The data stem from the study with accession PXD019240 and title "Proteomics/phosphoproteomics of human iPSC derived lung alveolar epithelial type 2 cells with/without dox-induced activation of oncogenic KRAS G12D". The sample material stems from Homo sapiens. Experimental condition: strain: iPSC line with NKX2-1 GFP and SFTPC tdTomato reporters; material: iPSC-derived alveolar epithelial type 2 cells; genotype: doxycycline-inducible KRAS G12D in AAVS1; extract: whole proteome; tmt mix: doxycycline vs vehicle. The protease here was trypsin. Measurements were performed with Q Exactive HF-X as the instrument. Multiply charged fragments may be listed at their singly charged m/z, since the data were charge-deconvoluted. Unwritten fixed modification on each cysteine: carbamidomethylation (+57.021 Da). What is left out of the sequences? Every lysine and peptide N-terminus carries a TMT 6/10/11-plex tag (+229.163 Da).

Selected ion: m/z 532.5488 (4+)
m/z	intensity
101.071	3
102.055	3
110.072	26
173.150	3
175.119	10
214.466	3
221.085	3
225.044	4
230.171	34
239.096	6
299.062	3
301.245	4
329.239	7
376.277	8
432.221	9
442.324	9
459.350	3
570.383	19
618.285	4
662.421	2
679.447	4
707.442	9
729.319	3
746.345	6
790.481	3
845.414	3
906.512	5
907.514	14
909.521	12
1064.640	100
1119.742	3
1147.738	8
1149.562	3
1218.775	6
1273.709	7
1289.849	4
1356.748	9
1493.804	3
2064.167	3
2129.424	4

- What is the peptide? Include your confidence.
  VLQHM(ox)KAVQADQER
Probability: 99%
Lower-ranked matches: none in contention

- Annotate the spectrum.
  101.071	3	imm Q
102.055	3	imm E
110.072	26	imm H
173.150	3	unassigned
175.119	10	y1+
214.466	3	unassigned
221.085	3	unassigned
225.044	4	unassigned
230.171	34	cleaved tag
239.096	6	unassigned
299.062	3	unassigned
301.245	4	a1+
329.239	7	b1+
376.277	8	unassigned
432.221	9	y3+
442.324	9	b2+
459.350	3	unassigned
570.383	19	b3+
618.285	4	y5+
662.421	2	unassigned
679.447	4	a4+
707.442	9	b4+
729.319	3	y6-NH3+
746.345	6	y6+
790.481	3	b5-CH4SO+
845.414	3	y7+
906.512	5	unassigned
907.514	14	unassigned
909.521	12	unassigned
1064.640	100	unassigned
1119.742	3	unassigned
1147.738	8	b6-CH4SO+
1149.562	3	unassigned
1218.775	6	b7-CH4SO+
1273.709	7	y9+
1289.849	4	unassigned
1356.748	9	y10-CH4SO+
1493.804	3	y11-CH4SO+
2064.167	3	unassigned
2129.424	4	unassigned

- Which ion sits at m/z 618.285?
  m/z 618.285 is labelled y5+, which refers to the last 5 residues (ADQER), charge 1+.